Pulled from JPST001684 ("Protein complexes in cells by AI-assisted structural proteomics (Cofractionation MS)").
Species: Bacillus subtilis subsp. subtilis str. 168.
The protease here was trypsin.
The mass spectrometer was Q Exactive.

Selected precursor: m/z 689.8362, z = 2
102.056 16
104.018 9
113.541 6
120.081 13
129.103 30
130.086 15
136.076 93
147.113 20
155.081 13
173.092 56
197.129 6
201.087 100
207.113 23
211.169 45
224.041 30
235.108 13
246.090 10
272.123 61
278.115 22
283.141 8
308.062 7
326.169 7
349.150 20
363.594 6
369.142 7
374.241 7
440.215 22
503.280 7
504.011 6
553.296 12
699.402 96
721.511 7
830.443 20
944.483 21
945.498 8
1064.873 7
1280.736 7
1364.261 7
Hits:
* AEAYNMPVENIK, high
Monoisotopic mass: 1377.6599 Da | Explained intensity: 79% | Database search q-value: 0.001 | Source protein: Trigger factor (tig, P80698) | Residues: 387-398 | Organism: Bacillus subtilis | Peptide ends: one end was not made by the enzyme | Stretches of unproven order: A1-E2, P7-V8, N10-I11
Fragment assignments: 201.09 b2+ | 699.40 y6+ | 136.08 Y immonium | 272.12 b3+ | 173.09 a2+ | 129.10 y1-H2O+ | 207.11 int. AY-CO | 278.12 int. YN | 440.22 int. PVEN | 944.48 y8+ | 147.11 y1+ | 349.15 int. AYN | 830.44 y7+ | 102.06 E immonium | 130.09 y1-NH3+ | 235.11 int. AY | 553.30 int. PVENI | 246.09 int. NM | 374.24 y3+ | 326.17 int. PVE | 503.28 y4+ | 197.13 int. PV